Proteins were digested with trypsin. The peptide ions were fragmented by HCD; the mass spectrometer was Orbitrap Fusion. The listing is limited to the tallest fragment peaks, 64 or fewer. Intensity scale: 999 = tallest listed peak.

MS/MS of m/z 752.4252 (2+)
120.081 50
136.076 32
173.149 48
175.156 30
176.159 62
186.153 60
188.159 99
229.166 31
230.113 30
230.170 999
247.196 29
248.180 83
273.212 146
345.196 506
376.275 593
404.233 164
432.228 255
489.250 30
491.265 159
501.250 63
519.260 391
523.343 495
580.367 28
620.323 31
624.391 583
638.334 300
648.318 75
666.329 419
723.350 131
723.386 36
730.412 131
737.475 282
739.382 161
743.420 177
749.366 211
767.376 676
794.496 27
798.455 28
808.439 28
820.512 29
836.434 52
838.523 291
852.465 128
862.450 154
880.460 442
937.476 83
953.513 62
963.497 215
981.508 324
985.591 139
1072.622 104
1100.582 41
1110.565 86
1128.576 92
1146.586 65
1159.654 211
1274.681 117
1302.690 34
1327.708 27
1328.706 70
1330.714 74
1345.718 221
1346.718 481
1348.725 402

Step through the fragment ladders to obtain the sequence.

For precursor m/z 752.4252 and charge 2+: neutral mass 1502.836 Da.

The y ions, taken from the C-terminus, build up from water plus a proton (19.018):
y1 376.275: +357.257 = K(+229.16)
y2 523.343: +147.068 = F
y3 624.391: +101.048 = T
y4 737.475: +113.084 = L/I
y5 838.523: +101.048 = T
y6 985.591: +147.068 = F
y7 1072.622: +87.031 = S
y8 1159.654: +87.032 = S
The whole peptide (MH+) lies 344.19 above the last y ion, matching D with the terminal +229.16

Reading the b ions from the N-terminus, with a proton (1.007) as the start:
b1 345.196: +344.189 = D with the terminal +229.16
b2 432.228: +87.032 = S
b3 519.260: +87.032 = S
b4 666.329: +147.069 = F
b5 767.376: +101.047 = T
b6 880.460: +113.084 = L/I
b7 981.508: +101.048 = T
b8 1128.576: +147.068 = F
Step from the final b ion to the whole peptide (MH+ - H2O): 357.26 = K(+229.16)

It matches (tmt)-DSSFTLTFK(tmt), which is 1502.839 Da by calculation. Note that the steps do not separate L from I.

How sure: secure, 99%
Fragment matches:
* 120.081 = Imm-F
* 230.170 = intact tag
* 345.196 = b1
* 376.275 = y1
* 404.233 = a2
* 432.228 = b2
* 491.265 = a3
* 501.250 = b3-H2O
* 519.260 = b3
* 523.343 = y2
* 624.391 = y3
* 638.334 = a4
* 648.318 = b4-H2O
* 666.329 = b4
* 737.475 = y4
* 739.382 = a5
* 743.420 = prec-H2O²⁺
* 749.366 = b5-H2O
* 767.376 = b5
* 820.512 = y5-H2O
* 838.523 = y5
* 852.465 = a6
* 862.450 = b6-H2O
* 880.460 = b6
* 953.513 = a7
* 963.497 = b7-H2O
* 981.508 = b7
* 985.591 = y6
* 1072.622 = y7
* 1100.582 = a8
* 1110.565 = b8-H2O
* 1128.576 = b8
* 1159.654 = y8